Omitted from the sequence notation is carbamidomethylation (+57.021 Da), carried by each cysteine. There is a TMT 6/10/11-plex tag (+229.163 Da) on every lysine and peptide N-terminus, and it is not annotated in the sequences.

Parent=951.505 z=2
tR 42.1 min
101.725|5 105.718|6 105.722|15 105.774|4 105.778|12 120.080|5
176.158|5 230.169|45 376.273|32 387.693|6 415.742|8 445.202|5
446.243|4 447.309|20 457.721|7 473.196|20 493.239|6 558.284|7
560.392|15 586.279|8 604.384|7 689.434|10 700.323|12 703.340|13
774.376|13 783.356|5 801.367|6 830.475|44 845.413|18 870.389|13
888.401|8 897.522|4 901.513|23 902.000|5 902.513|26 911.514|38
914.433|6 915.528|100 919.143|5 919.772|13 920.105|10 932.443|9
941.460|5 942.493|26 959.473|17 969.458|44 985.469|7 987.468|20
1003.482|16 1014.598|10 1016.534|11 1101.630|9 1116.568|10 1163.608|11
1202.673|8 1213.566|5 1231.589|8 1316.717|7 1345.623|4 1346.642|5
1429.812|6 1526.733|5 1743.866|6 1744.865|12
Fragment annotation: 376.27 [y1 +K], 447.31 [y2 +A], 560.39 [y3 +L], 689.43 [y4 +E], 915.53 [y6 +PE], 1014.60 [y7 +V], 1101.63 [y8 +S], 1202.67 [y9 +T], 1316.72 [y10 +N], 1429.81 [y11 +L], 473.20 [b1 +Y[Phospho]], 586.28 [b2 +L], 700.32 [b3 +N], 801.37 [b4 +T], 888.40 [b5 +S], 987.47 [b6 +V], 1213.57 [b8 +PE], 1526.73 [b11 +ELA], 897.52 [y6-H2O], 783.36 [b4-H2O], 870.39 [b5-H2O], 969.46 [b6-H2O], 445.20 [a1], 558.28 [a2], 959.47 [a6], 902.51 [p-H3PO4++], 942.49 [p-H2O++], 230.17 [intact tag]
Potential peptides:
  Y[Phospho]LNTSVPEELAK (firm, 99%)
Modified residues: phosphorylation on Y1
Bonds covered: 10 of 11
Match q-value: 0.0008
Precursor neutral mass: 1900.995 Da
Order not fixed by the main ion series: P7-E8

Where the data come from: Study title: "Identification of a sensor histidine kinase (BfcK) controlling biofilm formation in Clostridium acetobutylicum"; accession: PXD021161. Sample source (organism): Clostridium acetobutylicum. The sample: medium: P2 fermentation medium. enzyme=trypsin. Fragment spectra were generated by HCD and measured on Q Exactive.